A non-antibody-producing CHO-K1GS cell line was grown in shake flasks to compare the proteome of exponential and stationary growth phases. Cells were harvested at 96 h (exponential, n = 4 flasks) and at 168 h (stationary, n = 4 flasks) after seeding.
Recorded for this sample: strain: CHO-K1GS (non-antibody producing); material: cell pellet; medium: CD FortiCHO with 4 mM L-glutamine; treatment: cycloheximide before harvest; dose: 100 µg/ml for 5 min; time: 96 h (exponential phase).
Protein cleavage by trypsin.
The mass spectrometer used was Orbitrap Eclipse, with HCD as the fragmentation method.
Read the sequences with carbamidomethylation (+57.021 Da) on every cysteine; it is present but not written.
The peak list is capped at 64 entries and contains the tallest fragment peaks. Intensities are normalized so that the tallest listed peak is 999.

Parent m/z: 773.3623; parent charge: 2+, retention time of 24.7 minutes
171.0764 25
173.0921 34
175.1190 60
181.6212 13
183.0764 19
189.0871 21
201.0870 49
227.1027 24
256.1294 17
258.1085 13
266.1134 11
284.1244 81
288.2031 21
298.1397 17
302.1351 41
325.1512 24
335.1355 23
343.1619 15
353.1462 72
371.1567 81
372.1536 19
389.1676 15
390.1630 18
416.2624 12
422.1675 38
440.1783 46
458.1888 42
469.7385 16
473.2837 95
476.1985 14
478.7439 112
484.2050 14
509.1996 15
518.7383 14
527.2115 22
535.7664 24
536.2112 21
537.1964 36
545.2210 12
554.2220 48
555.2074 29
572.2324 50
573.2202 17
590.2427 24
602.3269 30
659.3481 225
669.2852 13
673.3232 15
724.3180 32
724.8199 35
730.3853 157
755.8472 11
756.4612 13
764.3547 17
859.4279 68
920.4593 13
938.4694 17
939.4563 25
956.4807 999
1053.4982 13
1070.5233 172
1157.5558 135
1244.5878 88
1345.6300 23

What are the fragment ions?
171.08 is internal-TS-H2O | 173.09 is a2 | 175.12 is y1 | 183.08 is b2-H2O | 189.09 is internal-TS | 201.09 is b2 | 227.10 is internal-PE | 258.11 is internal-EAG | 284.12 is b3-H2O | 288.20 is y2 | 298.14 is internal-PEA | 302.14 is b3 | 371.16 is b4-H2O | 372.15 is internal-GEGQ | 389.17 is b4 | 390.16 is internal-TSSN | 416.26 is y3 | 458.19 is b5-H2O | 469.74 is y9-H2O^2+ | 473.28 is y4 | 476.20 is b5 | 478.74 is y9^2+ | 484.21 is internal-PEAGE | 535.77 is y10^2+ | 572.23 is b6-H2O | 573.22 is b6-NH3 | 590.24 is b6 | 602.33 is y5 | 659.35 is y6 | 669.29 is b7-H2O | 673.32 is y13^2+ | 730.39 is y7 | 764.35 is precursor-H2O^2+ | 859.43 is y8 | 938.47 is y9-H2O | 939.46 is y9-NH3 | 956.48 is y9 | 1053.50 is y10-NH3 | 1070.52 is y10 | 1157.56 is y11 | 1244.59 is y12 | 1345.63 is y13

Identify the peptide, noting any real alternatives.
EATSSNPEAGEGQIR
How sure: 99%